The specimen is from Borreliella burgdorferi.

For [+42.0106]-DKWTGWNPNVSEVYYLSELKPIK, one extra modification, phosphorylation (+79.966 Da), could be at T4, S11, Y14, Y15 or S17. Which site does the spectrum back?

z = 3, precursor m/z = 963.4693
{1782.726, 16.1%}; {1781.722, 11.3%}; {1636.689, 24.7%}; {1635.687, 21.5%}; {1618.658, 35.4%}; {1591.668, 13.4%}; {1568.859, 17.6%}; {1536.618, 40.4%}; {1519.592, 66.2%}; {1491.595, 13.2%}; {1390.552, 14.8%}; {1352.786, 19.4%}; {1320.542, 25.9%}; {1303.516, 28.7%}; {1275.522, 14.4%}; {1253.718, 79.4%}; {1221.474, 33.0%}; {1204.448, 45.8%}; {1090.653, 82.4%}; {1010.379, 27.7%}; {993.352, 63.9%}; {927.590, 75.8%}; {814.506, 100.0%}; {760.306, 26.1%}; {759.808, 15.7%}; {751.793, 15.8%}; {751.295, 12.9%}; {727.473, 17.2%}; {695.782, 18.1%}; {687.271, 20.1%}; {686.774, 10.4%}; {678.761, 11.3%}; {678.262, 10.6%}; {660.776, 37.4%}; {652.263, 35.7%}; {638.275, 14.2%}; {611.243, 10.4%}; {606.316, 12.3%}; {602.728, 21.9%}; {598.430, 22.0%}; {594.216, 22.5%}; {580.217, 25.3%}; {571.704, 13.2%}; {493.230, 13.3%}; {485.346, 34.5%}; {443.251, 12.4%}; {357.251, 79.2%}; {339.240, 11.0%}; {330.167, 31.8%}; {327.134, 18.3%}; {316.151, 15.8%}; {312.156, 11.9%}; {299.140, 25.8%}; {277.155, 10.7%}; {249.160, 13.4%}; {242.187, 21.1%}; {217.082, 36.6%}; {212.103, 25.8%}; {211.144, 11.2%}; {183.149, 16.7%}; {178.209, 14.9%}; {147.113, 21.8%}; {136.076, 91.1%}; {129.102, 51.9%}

Answer: T4 ([+42.0106]-DKWT[+79.9663]GWNPNVSEVYYLSELKPIK). The assignment to T4 agrees with b10 2+ at 660.776, b7 at 1010.379 and b9 at 1221.474, while the assignment to S11 does not. The observation of b10 2+ at 660.776, y10 at 1253.718 and b12 at 1536.618 is consistent with T4 and inconsistent with Y14. The ion evidence from y9 at 1090.653, y10 at 1253.718 and b12 at 1536.618 matches a modified T4 and not a modification on Y15.

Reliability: 0.99
Fragment annotation: 129.102 y1-H2O, 136.076 imm(Y), 147.113 y1, 183.149 PI-CO internal, 211.144 PI internal, 212.103 NP internal, 217.082 SE internal, 242.187 y2-H2O, 249.160 YL-CO internal, 277.155 YL internal, 299.140 YY-CO internal, 312.156 LSE-H2O internal, 316.151 VSE internal, 327.134 YY internal, 330.167 LSE internal, 339.240 y3-H2O, 357.251 y3, 443.251 LSEL internal, 485.346 y4, 493.230 YLSE internal, 598.430 y5, 602.728 b9-NH3 2+, 611.243 b9 2+, 652.263 b10-NH3 2+, 660.776 b10 2+, 695.782 b11-NH3 2+, 727.473 y6, 759.808 b12-H2O 2+, 760.306 b12-NH3 2+, 814.506 y7, 927.590 y8, 993.352 b7-NH3, 1010.379 b7, 1090.653 y9, 1204.448 b9-NH3, 1221.474 b9, 1253.718 y10, 1303.516 b10-NH3, 1320.542 b10, 1352.786 y11, 1390.552 b11-NH3, 1519.592 b12-NH3, 1536.618 b12, 1568.859 y13, 1618.658 b13-NH3, 1635.687 b13, 1636.689 b13 iso1, 1781.722 b14-NH3, 1782.726 b14-NH3 iso1